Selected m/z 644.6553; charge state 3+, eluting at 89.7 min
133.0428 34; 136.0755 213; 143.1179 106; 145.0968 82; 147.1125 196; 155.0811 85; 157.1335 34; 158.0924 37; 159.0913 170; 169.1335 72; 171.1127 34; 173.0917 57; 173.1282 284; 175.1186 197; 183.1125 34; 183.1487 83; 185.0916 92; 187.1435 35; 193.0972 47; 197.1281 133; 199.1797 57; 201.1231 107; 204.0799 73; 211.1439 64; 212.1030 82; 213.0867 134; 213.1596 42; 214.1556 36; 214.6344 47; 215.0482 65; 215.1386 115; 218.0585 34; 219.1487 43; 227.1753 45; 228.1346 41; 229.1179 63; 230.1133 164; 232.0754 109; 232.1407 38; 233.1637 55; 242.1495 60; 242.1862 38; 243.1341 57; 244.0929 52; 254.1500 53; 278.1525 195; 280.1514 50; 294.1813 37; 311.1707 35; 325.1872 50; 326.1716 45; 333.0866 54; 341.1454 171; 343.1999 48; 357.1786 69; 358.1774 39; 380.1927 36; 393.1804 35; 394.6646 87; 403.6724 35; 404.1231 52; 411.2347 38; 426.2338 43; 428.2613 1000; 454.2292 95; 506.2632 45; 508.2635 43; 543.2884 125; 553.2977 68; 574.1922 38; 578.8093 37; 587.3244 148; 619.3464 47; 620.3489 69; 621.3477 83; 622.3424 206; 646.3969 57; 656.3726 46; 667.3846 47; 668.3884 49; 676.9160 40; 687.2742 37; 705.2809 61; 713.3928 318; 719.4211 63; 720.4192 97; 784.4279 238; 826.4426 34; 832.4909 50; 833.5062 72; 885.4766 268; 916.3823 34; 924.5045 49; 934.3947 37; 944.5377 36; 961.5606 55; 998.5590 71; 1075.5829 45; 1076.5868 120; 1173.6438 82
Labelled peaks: 133.04 C(cam) immonium | 158.09 y1-NH3 | 175.12 y1 | 204.08 a2 | 212.10 int(TAG-H2O) | 214.63 y4++ | 230.11 int(TAG) | 232.08 b2 | 232.14 y2 | 242.15 int(AGL) | 254.15 int(PVG) | 325.19 int(LTQ-H2O) | 326.17 int(LDP) | 333.09 int(C(+57.02)GD) | 343.20 int(LTQ) | 357.18 int(AGLD) | 404.12 b4 | 411.23 y4-NH3 | 428.26 y4 | 543.29 y5 | 574.19 b6-H2O | 656.37 y6 | 687.27 b7-H2O | 705.28 b7 | 713.39 y7 | 784.43 y8 | 885.48 y9 | 916.38 b9-H2O | 934.39 b9 | 998.56 y10
Assignment: AC(+57.02)GDSTLTQITAGLDPVGR (prob. 0.99)
Modifications: carbamidomethylation on C2 | Chemical formula: C79H134N24O30S | Precursor error: +1.2 ppm | Matched intensity: 40% | Protein match: Guanine nucleotide-binding protein G(I)/G(S)/G(T) subunit beta-2 (GNB2, P62879) | Neutral mass: 1930.944 Da | Order taken from the database: A1-C2, G3-D4, S5-L7, T8-Q9, P16-V17

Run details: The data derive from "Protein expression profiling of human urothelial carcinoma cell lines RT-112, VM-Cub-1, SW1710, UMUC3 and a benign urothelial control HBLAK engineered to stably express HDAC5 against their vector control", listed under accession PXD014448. The sample was obtained from Homo sapiens. The sample: strain: VM-CUB-1; material: cultured cells; genotype: HDAC5 overexpression (lentiviral); health: urothelial carcinoma; medium: DMEM GlutaMAX with 10% fetal calf serum. Enzyme used for proteolysis: trypsin. Acquired on Q Exactive with HCD.